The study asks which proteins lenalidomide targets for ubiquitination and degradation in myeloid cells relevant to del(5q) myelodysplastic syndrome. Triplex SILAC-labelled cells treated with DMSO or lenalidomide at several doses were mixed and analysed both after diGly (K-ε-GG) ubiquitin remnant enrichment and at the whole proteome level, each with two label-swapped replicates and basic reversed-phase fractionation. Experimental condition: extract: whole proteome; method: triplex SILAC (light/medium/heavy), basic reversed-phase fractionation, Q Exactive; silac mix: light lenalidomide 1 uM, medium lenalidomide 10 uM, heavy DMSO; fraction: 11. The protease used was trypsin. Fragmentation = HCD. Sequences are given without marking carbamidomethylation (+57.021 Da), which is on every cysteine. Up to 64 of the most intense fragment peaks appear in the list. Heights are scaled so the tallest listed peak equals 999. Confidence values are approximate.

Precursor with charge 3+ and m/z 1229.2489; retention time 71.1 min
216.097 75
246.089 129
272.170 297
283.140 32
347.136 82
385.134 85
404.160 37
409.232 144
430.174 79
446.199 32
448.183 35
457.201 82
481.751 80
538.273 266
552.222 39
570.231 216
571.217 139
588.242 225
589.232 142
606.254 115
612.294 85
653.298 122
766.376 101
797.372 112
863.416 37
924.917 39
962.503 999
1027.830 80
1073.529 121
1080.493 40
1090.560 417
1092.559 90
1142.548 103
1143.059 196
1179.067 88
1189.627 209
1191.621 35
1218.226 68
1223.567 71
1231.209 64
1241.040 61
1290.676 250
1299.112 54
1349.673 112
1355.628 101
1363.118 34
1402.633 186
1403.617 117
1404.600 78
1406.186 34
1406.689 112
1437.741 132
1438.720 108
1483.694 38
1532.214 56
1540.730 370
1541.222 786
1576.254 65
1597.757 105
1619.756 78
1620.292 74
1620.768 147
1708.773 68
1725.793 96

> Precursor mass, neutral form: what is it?
Result 3684.725 Da; calc: (m/z − 1.00728) × 3.

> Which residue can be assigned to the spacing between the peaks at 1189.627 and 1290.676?
The gap amounts to 101.049; the matching residue is threonine (T) at residue mass 101.048.

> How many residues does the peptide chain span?
33 residues.

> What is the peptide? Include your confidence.
1. MNTTSAPGDDVKNAPGQYIQCFTVQPVLDEHPR (prob. 99%)

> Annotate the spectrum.
internal-NT (216.097), b2+ (246.089), y2+ (272.170), internal-NAP (283.140), b3+ (347.136), internal-PGDD (385.134), y3+ (409.232), b4-H2O+ (430.174), internal-PGQY (446.199), b4+ (448.183), y8++ (481.751), y4+ (538.273), b6-H2O+ (588.242), b6-NH3+ (589.232), b6+ (606.254), internal-PGDDVK (612.294), y5+ (653.298), y6+ (766.376), y14++ (863.416), y8+ (962.503), y9-NH3+ (1073.529), y9+ (1090.560), y19++ (1142.548), y19++ isotope (1143.059), y10+ (1189.627), prec-NH3+++ (1223.567), y11+ (1290.676), b14+ (1402.633), y24++ (1406.186), y12+ (1437.741), y26-NH3++ (1483.694), y27-NH3++ (1532.214), y27++ (1540.730), y27++ isotope (1541.222), y28++ (1576.254), y13+ (1597.757), y29++ (1619.756), y14-NH3+ (1708.773)

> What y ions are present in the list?
y2, y3, y4, y5, y6, y8, y9, y10, y11, y12, y13, y14, y19, y24, y27, y28 and y29.

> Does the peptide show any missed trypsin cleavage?
The peptide has 1, after K12.

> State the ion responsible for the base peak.
The signal at m/z 962.503 is annotated y8+: the last 8 residues (PVLDEHPR), charge 1+.